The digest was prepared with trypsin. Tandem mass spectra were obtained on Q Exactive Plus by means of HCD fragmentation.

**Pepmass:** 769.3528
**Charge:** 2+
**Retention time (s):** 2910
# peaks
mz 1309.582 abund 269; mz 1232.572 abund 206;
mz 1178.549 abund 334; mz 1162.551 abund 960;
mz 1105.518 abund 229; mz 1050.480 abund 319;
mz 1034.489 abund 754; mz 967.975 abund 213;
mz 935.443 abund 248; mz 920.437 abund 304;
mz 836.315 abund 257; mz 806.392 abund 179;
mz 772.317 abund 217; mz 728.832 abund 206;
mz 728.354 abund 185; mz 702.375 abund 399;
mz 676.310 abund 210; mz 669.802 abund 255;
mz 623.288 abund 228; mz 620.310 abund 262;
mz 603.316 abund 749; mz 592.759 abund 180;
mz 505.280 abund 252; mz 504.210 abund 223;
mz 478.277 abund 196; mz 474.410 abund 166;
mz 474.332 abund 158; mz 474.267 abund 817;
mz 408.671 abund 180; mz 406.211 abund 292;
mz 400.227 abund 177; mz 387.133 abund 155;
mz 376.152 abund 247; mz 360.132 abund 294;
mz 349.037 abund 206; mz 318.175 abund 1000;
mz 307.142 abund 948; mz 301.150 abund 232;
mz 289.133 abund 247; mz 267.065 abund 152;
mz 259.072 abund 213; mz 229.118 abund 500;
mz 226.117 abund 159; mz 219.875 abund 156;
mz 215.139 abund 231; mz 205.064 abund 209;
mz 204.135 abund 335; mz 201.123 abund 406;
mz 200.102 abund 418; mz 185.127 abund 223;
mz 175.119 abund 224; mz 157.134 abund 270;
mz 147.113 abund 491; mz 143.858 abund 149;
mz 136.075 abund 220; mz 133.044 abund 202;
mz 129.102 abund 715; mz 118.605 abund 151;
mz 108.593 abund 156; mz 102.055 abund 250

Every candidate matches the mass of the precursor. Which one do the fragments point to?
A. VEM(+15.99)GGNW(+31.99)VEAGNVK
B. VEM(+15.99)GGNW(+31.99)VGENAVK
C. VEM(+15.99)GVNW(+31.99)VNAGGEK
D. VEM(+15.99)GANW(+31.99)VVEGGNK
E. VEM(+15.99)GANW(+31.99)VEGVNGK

It is E, VEM(+15.99)GANW(+31.99)VEGVNGK.

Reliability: probable
Fragment assignments:
147.11  y_1
204.14  y_2
318.18  y_3
474.27  y_5
603.32  y_6
702.38  y_7
920.44  y_8
1034.49  y_9
1105.52  y_10
1162.55  y_11
1309.58  y_12
229.12  b_2
376.15  b_3
504.21  b_5
836.32  b_7
129.10  y_1-H2O
301.15  y_3-NH3
400.23  y_4-NH3
201.12  a_2
205.06  int(M(+15.99)G)
102.06  Imm-E